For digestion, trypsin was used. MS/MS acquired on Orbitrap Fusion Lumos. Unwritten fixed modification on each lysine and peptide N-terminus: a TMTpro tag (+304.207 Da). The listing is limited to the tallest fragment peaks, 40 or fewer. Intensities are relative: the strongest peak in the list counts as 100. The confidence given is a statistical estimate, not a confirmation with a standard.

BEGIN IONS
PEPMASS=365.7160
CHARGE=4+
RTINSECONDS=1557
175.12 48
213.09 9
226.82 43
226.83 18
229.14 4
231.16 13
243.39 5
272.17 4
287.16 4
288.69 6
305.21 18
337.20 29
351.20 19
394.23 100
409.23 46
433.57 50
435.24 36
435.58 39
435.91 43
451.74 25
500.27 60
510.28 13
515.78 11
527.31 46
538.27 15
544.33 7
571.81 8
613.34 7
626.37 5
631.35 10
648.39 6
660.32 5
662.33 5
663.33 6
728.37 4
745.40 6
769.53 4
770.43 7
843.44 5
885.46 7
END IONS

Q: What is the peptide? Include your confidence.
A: RPDGSVNVRR
Assignment confidence: 0.99

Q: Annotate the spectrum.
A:
  175.12 y1
  213.09 internal PD
  231.16 b1 2+
  305.21 intact tag
  337.20 b3 2+
  394.23 y7 2+
  409.23 b5 2+
  451.74 y8 2+
  500.27 y9 2+
  515.78 b7 2+
  527.31 y4-NH3
  544.33 y4
  626.37 y5-NH3
  770.43 y7-NH3
  885.46 y8-NH3

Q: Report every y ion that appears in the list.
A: y1, y4, y7, y8 and y9.

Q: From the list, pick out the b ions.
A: b1, b3, b5 and b7.

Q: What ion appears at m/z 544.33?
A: The peak at m/z 544.33 is y4: the last 4 residues (NVRR), charge 1+.